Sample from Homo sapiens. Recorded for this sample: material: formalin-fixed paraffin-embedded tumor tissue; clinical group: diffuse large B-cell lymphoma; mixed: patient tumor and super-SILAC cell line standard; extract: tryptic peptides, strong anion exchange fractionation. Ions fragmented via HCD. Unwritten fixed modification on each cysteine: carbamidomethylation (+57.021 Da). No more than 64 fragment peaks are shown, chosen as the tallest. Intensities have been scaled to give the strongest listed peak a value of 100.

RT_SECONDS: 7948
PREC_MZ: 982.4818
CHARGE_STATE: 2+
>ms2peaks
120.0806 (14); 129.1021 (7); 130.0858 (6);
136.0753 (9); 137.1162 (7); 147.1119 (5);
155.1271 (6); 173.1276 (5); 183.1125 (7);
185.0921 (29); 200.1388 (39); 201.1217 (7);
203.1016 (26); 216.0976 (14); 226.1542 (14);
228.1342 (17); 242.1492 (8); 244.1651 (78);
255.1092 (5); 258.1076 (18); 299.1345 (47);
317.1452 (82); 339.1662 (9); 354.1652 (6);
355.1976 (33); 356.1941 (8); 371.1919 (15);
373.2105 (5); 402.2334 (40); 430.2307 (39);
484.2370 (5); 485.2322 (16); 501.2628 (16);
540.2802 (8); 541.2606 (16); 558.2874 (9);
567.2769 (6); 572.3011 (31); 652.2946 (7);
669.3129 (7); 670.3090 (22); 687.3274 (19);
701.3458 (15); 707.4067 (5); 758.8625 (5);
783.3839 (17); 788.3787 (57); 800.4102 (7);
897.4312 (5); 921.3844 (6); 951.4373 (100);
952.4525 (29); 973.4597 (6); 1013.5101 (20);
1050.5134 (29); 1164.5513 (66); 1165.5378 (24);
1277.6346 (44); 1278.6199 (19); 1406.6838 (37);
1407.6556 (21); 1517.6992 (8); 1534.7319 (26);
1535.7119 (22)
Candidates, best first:
1) TTNIQELNVYSEAQEPK [99%]
PTMs: none
Molecular formula: C84H134N22O32
Bond coverage: 15 of 16
From protein: Leupaxin (LPXN, O60711)
Residues: 63-79
Order not shown by the fragments: none
Ions assigned:
y_8 951.4373
b_3 317.1452
y_2 244.1651
y_10 1164.5513
y_7 788.3787
b_3-H2O 299.1345
y_11 1277.6346
a_4 402.2334
b_4 430.2307
internal NI-CO 200.1388
y_12 1406.6838
y_3-H2O 355.1976
y_5 572.3011
y_9 1050.5134
b_2-H2O 185.0921
y_13 1534.7319
b_2 203.1016
b_6-NH3 670.3090
b_9 1013.5101
b_6 687.3274
internal QE 258.1076
b_7-NH3 783.3839
internal NI 228.1342
internal NIQE 485.2322
y_4 501.2628
b_5-NH3 541.2606
y_6 701.3458
internal IQE 371.1919
internal TN 216.0976
y_2-H2O 226.1542
immonium Y 136.0753
b_5 558.2874
y_13-NH3 1517.6992
internal NIQ 356.1941
internal IQ 242.1492
b_5-H2O 540.2802
b_6-H2O 669.3129
y_1-H2O 129.1021
b_7 800.4102
y_1-NH3 130.0858
prec-H2O++ 973.4597
y_4-NH3 484.2370
b_8-NH3 897.4312
y_1 147.1119
y_13-H2O++ 758.8625
y_3 373.2105